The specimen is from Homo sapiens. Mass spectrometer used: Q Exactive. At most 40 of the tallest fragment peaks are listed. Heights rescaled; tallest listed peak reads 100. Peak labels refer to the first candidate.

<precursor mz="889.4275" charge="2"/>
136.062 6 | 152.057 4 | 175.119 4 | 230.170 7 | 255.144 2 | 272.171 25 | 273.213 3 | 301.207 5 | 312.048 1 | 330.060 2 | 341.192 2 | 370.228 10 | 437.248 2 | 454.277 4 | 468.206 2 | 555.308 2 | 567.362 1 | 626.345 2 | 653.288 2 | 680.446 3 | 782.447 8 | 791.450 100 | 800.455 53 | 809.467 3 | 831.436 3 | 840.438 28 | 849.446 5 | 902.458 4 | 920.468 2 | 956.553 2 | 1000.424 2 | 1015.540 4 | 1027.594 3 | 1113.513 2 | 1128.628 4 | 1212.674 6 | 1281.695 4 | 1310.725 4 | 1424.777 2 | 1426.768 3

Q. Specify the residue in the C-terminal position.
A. Arginine, symbol R.

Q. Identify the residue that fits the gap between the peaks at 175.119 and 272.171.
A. Observed difference: 97.052. Matching residue: proline (P). Residue mass: 97.053.

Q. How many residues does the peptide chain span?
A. Number of residues: 13.

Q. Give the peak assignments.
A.
| m/z | ion |
|---|---|
| 175.119 | y1 +R |
| 272.171 | y2 +P |
| 301.207 | b1 +(tmt)-A |
| 468.206 | b2 +S(ph) |
| 653.288 | b4 +GQ |
| 1000.424 | b7 +AFE |
| 1113.513 | b8 +L |
| 255.144 | y2-NH3 |
| 341.192 | y3-H3PO4 |
| 454.277 | y4-H3PO4 |
| 567.362 | y5-H3PO4 |
| 680.446 | y6-H3PO4 |
| 956.553 | y8-H3PO4 |
| 1027.594 | y9-H3PO4 |
| 1212.674 | y11-H3PO4 |
| 370.228 | b2-H3PO4 |
| 555.308 | b4-H3PO4 |
| 626.345 | b5-H3PO4 |
| 902.458 | b7-H3PO4 |
| 1015.540 | b8-H3PO4 |
| 1128.628 | b9-H3PO4 |
| 273.213 | a1 |
| 840.438 | precursor-H3PO4^2 |
| 230.170 | intact tag |

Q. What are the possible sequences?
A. (tmt)-AS(ph)GQAFELILS(ph)PR (near certain)

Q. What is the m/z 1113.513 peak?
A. m/z 1113.513 is assigned as b8, that is, the first 8 residues (ASGQAFEL), charge 1+.

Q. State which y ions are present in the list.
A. y1 and y2.

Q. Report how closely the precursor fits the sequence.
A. Since the calculated m/z is 889.4281, the error works out to -0.6 ppm.